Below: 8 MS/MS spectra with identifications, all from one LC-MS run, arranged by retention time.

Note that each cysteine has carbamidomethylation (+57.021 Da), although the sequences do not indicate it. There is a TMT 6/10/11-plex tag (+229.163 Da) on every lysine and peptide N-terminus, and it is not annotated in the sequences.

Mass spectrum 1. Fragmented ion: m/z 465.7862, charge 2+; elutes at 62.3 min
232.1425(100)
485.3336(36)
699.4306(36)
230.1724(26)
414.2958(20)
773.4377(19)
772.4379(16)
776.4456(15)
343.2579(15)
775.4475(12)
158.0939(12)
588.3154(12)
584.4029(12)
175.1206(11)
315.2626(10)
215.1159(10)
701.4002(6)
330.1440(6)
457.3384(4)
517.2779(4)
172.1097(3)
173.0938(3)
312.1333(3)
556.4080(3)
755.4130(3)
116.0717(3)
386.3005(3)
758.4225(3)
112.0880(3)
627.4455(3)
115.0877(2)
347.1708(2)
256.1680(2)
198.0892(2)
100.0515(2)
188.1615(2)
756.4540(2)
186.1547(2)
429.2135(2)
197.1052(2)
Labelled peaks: 175.1206 y1+; 232.1425 y2+; 347.1708 y3+; 517.2779 y5+; 588.3154 y6+; 343.2579 b1+; 414.2958 b2+; 485.3336 b3+; 584.4029 b4+; 699.4306 b5+; 756.4540 b6+; 158.0939 y1-NH3+; 215.1159 y2-NH3+; 330.1440 y3-NH3+; 429.2135 y4-NH3+; 315.2626 a1+; 386.3005 a2+; 457.3384 a3+; 556.4080 a4+; 112.0880 imm R-NH3; 230.1724 tag ion
Candidate: LAAVDGR
Posterior probability: 0.99
Modified residues: only the fixed ones
Mass error: +8.7 ppm
Bonds covered: 6 of 6
Protein: Single-stranded DNA-binding protein (Dhaf_4935, B8G0J3)
Protein positions: 70-76

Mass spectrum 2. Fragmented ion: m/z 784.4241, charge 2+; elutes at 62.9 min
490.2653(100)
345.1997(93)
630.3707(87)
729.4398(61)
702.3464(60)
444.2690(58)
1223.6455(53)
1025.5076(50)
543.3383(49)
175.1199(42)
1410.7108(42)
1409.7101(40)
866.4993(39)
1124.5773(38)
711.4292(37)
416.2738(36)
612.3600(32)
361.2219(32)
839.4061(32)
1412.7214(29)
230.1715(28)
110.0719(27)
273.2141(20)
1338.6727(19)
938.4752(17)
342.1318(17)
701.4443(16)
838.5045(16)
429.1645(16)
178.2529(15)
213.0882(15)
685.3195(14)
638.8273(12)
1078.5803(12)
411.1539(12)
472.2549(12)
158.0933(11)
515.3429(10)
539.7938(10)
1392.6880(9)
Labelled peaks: 175.1199 y1+; 361.2219 y3+; 490.2653 y4+; 702.3464 y6+; 839.4061 y7+; 938.4752 y8+; 1025.5076 y9+; 1124.5773 y10+; 1223.6455 y11+; 345.1997 b1+; 444.2690 b2+; 543.3383 b3+; 630.3707 b4+; 729.4398 b5+; 866.4993 b6+; 1078.5803 b8+; 539.7938 b8++; 158.0933 y1-NH3+; 472.2549 y4-H2O+; 685.3195 y6-NH3+; 612.3600 b4-H2O+; 711.4292 b5-H2O+; 638.8273 b10-H2O++; 416.2738 a2+; 515.3429 a3+; 701.4443 a5+; 838.5045 a6+; 213.0882 internal PD; 342.1318 internal PDE; 429.1645 internal PDES; 110.0719 imm H; 230.1715 tag ion
Candidate: DVVSVHPDESVR
Posterior probability: 0.99
Modified residues: only the fixed ones
Mass error: +8.4 ppm
Bonds covered: 9 of 11
Protein: Putative signal transduction protein with CBS domains (Dhaf_2578, B8FV96)
Protein positions: 75-86

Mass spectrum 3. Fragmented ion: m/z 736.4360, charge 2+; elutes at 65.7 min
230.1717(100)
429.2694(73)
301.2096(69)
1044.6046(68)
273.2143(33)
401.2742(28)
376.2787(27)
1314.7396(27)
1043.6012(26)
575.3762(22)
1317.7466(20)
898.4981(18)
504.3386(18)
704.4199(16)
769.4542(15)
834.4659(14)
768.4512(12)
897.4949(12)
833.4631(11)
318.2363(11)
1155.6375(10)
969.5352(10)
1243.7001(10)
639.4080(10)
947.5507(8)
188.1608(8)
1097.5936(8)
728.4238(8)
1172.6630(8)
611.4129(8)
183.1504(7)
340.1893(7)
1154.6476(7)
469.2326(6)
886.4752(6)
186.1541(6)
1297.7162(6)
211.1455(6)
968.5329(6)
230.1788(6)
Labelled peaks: 376.2787 y1+; 504.3386 y2+; 575.3762 y3+; 704.4199 y4+; 833.4631 y5+; 1043.6012 y7+; 301.2096 b1+; 429.2694 b2+; 639.4080 b4+; 768.4512 b5+; 897.4949 b6+; 968.5329 b7+; 273.2143 a1+; 401.2742 a2+; 611.4129 a4+; 183.1504 internal PL-CO; 211.1455 internal PL; 340.1893 internal PLE; 469.2326 internal PLEE; 230.1717 tag ion
Candidate: AQPLEEAQK
Posterior probability: 0.99
Modified residues: only the fixed ones
Mass error: +8.6 ppm
Bonds covered: 7 of 8
Protein: RNA binding S1 domain protein (Dhaf_1388, B8G2C6)
Protein positions: 134-142

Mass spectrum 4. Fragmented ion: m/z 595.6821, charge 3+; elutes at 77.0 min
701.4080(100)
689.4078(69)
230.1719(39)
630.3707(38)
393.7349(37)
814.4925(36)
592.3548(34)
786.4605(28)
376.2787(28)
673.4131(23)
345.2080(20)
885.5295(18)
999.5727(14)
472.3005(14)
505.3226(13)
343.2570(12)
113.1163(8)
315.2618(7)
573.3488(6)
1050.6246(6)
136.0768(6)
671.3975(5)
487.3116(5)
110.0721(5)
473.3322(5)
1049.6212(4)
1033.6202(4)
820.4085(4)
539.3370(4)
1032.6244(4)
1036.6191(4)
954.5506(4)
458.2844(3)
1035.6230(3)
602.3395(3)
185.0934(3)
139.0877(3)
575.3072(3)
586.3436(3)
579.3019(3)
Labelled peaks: 376.2787 y1+; 505.3226 y2+; 592.3548 y3+; 689.4078 y4+; 345.2080 y4++; 786.4605 y5+; 393.7349 y5++; 343.2570 b1+; 472.3005 b2+; 573.3488 b3+; 630.3707 b4+; 701.4080 b5+; 814.4925 b6+; 885.5295 b7+; 999.5727 b8+; 487.3116 y2-H2O+; 671.3975 y4-H2O+; 315.2618 a1+; 673.4131 a5+; 185.0934 internal PS; 230.1719 tag ion
Candidate: IETGAIANPPSEK
Posterior probability: 0.99
Modified residues: only the fixed ones
Mass error: +8.9 ppm
Bonds covered: 12 of 12
Protein: Transcriptional regulator, XRE family (Dhaf_0650, B8FVS9)
Protein positions: 36-48

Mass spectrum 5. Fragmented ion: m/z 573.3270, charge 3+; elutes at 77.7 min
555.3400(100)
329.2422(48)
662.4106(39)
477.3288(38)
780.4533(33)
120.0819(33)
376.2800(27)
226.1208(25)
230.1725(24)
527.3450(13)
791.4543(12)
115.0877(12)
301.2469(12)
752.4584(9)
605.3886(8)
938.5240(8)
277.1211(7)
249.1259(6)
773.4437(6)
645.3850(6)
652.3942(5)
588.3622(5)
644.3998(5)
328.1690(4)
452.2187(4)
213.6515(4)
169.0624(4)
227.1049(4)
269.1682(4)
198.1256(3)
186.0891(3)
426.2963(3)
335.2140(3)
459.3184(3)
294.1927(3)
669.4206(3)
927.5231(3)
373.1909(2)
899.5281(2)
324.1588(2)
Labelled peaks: 376.2800 y1+; 477.3288 y2+; 605.3886 y3+; 662.4106 y4+; 791.4543 y5+; 938.5240 y6+; 329.2422 b1+; 426.2963 b2+; 555.3400 b3+; 652.3942 b4+; 780.4533 b5+; 927.5231 b6+; 459.3184 y2-H2O+; 588.3622 y3-NH3+; 294.1927 y3-H2O++; 644.3998 y4-H2O+; 645.3850 y4-NH3+; 773.4437 y5-H2O+; 301.2469 a1+; 527.3450 a3+; 752.4584 a5+; 899.5281 a6+; 186.0891 internal GQ; 198.1256 internal PQ-CO; 226.1208 internal PQ; 227.1049 internal PE; 249.1259 internal FE-CO; 277.1211 internal FE; 324.1588 internal PEP; 373.1909 internal PQF; 452.2187 internal PEPQ; 120.0819 imm F; 230.1725 tag ion
Candidate: VPEPQFEGQTK
Posterior probability: 0.99
Modified residues: only the fixed ones
Mass error: +8.1 ppm
Bonds covered: 10 of 10
Protein: DNA gyrase subunit B (gyrB, B8FXX0)
Protein positions: 338-348

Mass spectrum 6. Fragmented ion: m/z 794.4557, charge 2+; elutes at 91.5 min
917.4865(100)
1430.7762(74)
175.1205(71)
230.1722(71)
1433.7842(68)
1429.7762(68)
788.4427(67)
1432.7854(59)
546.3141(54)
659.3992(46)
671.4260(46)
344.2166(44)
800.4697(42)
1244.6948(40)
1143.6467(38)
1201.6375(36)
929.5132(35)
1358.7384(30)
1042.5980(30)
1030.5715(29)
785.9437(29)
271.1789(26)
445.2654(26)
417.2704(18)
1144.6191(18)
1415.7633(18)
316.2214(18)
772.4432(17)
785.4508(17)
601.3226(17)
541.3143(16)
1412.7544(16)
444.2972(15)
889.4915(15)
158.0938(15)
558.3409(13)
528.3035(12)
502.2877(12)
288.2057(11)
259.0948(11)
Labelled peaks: 175.1205 y1+; 288.2057 y2+; 444.2972 y4+; 558.3409 y5+; 671.4260 y6+; 800.4697 y7+; 929.5132 y8+; 1042.5980 y9+; 1143.6467 y10+; 1244.6948 y11+; 344.2166 b1+; 445.2654 b2+; 546.3141 b3+; 659.3992 b4+; 788.4427 b5+; 917.4865 b6+; 1030.5715 b7+; 1144.6191 b8+; 1201.6375 b9+; 158.0938 y1-NH3+; 271.1789 y2-NH3+; 541.3143 y5-NH3+; 528.3035 b3-H2O+; 316.2214 a1+; 417.2704 a2+; 889.4915 a6+; 785.4508 precursor-H2O++; 785.9437 precursor-NH3++; 259.0948 internal EE; 230.1722 tag ion
Candidate: NTTIEELNGVLR
Posterior probability: 0.99
Modified residues: only the fixed ones
Mass error: +8.7 ppm
Bonds covered: 11 of 11
Protein: Glyceraldehyde-3-phosphate dehydrogenase (Dhaf_2781, B8FX86)
Protein positions: 251-262

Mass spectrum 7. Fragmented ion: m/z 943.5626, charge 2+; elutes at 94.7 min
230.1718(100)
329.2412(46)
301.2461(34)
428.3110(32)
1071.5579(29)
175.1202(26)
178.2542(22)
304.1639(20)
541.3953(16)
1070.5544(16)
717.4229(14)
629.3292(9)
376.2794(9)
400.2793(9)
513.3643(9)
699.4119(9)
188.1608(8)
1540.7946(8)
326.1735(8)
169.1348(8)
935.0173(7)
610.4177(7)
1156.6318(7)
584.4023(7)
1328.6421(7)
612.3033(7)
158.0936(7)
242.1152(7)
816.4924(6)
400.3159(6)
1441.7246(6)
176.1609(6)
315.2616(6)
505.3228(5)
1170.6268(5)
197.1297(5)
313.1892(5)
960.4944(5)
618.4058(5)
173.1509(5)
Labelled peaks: 376.2794 y1+; 505.3228 y2+; 618.4058 y3+; 400.2793 b2+; 513.3643 b3+; 584.4023 b4+; 315.2616 a1+; 230.1718 tag ion
Candidate: LGLASGTNPDLIEK
Posterior probability: 0.90
Modified residues: only the fixed ones
Mass error: +9.6 ppm
Bonds covered: 6 of 13
Protein: Endonuclease III (nth, B8G019)
Protein positions: 146-159

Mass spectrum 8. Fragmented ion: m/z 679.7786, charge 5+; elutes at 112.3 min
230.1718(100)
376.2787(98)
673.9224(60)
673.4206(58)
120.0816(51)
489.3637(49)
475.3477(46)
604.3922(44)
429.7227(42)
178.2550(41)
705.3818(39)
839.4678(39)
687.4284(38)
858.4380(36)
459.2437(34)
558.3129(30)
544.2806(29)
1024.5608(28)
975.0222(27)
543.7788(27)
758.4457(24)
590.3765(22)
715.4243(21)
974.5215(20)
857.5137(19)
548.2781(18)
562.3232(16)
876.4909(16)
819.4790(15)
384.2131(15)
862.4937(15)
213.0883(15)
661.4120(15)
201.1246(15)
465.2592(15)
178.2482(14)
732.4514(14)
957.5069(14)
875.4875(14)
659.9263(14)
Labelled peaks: 376.2787 y1+; 489.3637 y2+; 604.3922 y3+; 732.4514 y4+; 819.4790 y5+; 858.4380 b6+; 429.7227 b6++; 957.5069 b7+; 543.7788 b8++; 974.5215 b13++; 715.4243 y4-NH3+; 120.0816 imm F; 230.1718 tag ion; 544.2806 b8++ 13C; 975.0222 b13++ 13C
Candidate: HAESFGVEFLKDEVVSTELSQDLK
Posterior probability: 0.90
Modified residues: only the fixed ones
Mass error: +8.5 ppm
Bonds covered: 9 of 23
Protein: FAD-dependent pyridine nucleotide-disulphide oxidoreductase (Dhaf_0851, B8FX28)
Protein positions: 69-92

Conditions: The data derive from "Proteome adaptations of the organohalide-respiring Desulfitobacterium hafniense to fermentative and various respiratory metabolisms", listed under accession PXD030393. Taxonomy: Desulfitobacterium hafniense DCB-2. Sample details: strain: DCB-2; material: cells; extract: OFF-Gel peptide fraction; fraction: 02. Proteins were cut into peptides with trypsin. Fragment spectra were generated by HCD and measured on Orbitrap Fusion Lumos.